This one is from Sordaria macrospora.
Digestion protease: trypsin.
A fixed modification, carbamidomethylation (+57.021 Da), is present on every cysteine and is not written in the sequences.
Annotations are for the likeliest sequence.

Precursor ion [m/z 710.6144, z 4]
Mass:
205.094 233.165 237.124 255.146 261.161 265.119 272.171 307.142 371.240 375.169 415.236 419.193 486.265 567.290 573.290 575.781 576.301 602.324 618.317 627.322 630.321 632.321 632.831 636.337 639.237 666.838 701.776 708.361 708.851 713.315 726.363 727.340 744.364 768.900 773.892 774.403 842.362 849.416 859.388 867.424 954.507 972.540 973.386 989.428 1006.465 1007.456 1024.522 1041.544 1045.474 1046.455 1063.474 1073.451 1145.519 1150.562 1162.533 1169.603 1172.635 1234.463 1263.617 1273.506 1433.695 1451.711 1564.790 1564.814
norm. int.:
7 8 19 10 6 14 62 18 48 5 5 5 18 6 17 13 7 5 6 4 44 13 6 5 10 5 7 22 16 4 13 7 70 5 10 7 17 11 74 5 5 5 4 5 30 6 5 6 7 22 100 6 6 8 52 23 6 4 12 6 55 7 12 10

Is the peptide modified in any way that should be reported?
No reportable modification.

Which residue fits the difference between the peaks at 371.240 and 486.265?
The distance between the peaks is 115.025, which fits the residue mass of aspartate (D), 115.027.

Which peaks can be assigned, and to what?
237.124 = a2; 255.146 = y2-NH3; 265.119 = b2; 272.171 = y2; 371.240 = y3; 375.169 = b3-H2O; 419.193 = internal VGFD; 486.265 = y4; 573.290 = y5; 575.781 = b11²⁺; 630.321 = y6; 632.321 = b12²⁺; 666.838 = b13-H2O²⁺; 726.363 = b14²⁺; 727.340 = y7-NH3; 744.364 = y7; 773.892 = b15-H2O²⁺; 774.403 = b15-NH3²⁺; 842.362 = y8-NH3; 849.416 = b8; 859.388 = y8; 989.428 = y9-NH3; 1006.465 = y9; 1045.474 = y10-H2O; 1046.455 = y10-NH3; 1063.474 = y10; 1145.519 = y11-NH3; 1150.562 = b11; 1162.533 = y11; 1433.695 = b14-H2O; 1451.711 = b14; 1564.814 = b15

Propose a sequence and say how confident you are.
YTQSGGVRPFGISTLIVGFDNGSDVPR - 0.99

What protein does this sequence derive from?
Proteasome component PRE6 (SMACR_02203, A0A8S8ZSW6), residues 69 to 95.

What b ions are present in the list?
b2, b8, b11, b12, b14 and b15.

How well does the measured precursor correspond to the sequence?
Against the calculated m/z of 710.6148, the error is -0.5 ppm.